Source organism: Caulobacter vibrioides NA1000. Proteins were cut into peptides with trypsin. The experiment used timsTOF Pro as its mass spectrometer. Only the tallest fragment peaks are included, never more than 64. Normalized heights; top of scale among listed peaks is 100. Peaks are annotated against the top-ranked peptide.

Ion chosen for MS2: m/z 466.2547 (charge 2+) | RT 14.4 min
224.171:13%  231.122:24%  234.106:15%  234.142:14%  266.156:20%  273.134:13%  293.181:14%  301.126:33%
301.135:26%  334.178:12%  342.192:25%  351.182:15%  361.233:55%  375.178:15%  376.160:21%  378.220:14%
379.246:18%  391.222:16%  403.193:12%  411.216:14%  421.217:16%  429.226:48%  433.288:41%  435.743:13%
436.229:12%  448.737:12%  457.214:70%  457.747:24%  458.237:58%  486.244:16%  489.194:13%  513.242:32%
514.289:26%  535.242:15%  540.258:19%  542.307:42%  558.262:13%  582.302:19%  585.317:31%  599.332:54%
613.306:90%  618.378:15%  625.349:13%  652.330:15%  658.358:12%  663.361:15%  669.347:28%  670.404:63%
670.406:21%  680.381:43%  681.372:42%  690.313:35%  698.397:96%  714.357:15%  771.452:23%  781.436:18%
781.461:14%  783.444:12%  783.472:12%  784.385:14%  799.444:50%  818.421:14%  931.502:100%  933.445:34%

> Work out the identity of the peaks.
234.11 y2 +TN, 690.31 y6, 818.42 y7 +K, 379.25 b3 +LKH, 542.31 b4 +Y, 599.33 b5 +G, 698.40 b6 +V, 799.44 b7 +T, 535.24 y5-H2O, 361.23 b3-H2O, 582.30 b5-NH3, 680.38 b6-H2O, 681.37 b6-NH3, 781.44 b7-H2O, 391.22 b7-H2O^2, 670.40 a6, 771.45 a7, 457.75 p-NH3^2, 931.50 p, 429.23 int(KHY), 486.24 int(KHYG)

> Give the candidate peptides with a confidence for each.
LKHYGVTN [high]

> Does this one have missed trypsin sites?
n = 1; after K2.

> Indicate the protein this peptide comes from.
Uracil phosphoribosyltransferase (upp, B8GYP3), residues 147 to 154.

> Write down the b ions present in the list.
b3, b4, b5, b6 and b7.